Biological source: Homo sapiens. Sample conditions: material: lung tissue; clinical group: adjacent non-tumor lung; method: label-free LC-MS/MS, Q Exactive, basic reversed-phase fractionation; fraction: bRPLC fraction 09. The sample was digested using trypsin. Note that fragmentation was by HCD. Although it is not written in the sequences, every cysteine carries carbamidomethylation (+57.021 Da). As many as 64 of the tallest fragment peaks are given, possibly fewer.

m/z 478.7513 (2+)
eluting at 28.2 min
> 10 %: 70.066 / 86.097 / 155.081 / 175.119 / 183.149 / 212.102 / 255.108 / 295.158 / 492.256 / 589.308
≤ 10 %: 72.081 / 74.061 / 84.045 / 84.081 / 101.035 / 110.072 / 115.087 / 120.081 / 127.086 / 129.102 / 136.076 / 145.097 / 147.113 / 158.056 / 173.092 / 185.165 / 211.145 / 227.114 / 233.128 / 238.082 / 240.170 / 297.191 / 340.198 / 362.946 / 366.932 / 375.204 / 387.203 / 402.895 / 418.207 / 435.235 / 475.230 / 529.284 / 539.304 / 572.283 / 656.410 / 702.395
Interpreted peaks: {"y1 +R": 175.119, "y3 +PY": 435.235, "y4 +G": 492.256, "y5 +P": 589.308, "y5++": 295.158, "y6 +L": 702.395, "b1 +(carb)-G": 101.035, "b2 +G": 158.056, "b3 +P": 255.108, "y3-NH3": 418.207, "y4-NH3": 475.230, "y5-NH3": 572.283, "a3": 227.114, "internal GP-CO": 127.086, "internal GP": 155.081, "internal PL-CO": 183.149, "internal PL": 211.145, "imm P": 70.066, "imm L/I": 86.097, "imm Y": 136.076}
Sequence: (carb)-GGPLPGPYR (0.99)
PTMs: carbamylation on the N-terminus; Formula: C43H65N13O12; Error: +0.5 ppm; Explained intensity: 83%; Organism: Homo sapiens; Precursor neutral mass: 955.488 Da; Residues the ladder does not order: P7-Y8